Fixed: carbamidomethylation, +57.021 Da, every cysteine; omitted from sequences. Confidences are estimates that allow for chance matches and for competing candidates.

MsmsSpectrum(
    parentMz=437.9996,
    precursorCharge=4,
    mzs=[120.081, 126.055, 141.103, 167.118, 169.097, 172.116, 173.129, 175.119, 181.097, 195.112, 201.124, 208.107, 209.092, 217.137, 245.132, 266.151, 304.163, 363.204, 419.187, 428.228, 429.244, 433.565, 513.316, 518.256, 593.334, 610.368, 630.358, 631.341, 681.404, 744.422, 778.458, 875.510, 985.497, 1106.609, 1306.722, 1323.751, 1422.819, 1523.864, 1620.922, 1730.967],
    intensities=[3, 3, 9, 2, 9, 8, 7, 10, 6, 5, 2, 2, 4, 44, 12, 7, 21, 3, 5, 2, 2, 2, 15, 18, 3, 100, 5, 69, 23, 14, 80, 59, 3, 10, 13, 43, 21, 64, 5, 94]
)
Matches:
1. QPTVSLLRPRPEAER - highly likely, 90%
Monoisotopic mass: 1747.9693 Da | Precursor error: -0.0 ppm | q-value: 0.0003 | Measured neutral mass: 1747.969 Da
Explained peaks:
y1 175.12
b2-H2O 208.11
b2-NH3 209.09
y2 304.16
y9-NH3 1106.61
y11-NH3 1306.72
y11 1323.75
y12 1422.82
y13 1523.86
y14 1620.92

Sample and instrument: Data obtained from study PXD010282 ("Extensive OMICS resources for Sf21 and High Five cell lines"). The study covers Spodoptera frugiperda and Trichoplusia ni. The digestion used trypsin. Where isotope peaks gave a fragment's charge, it was converted to its singly charged m/z.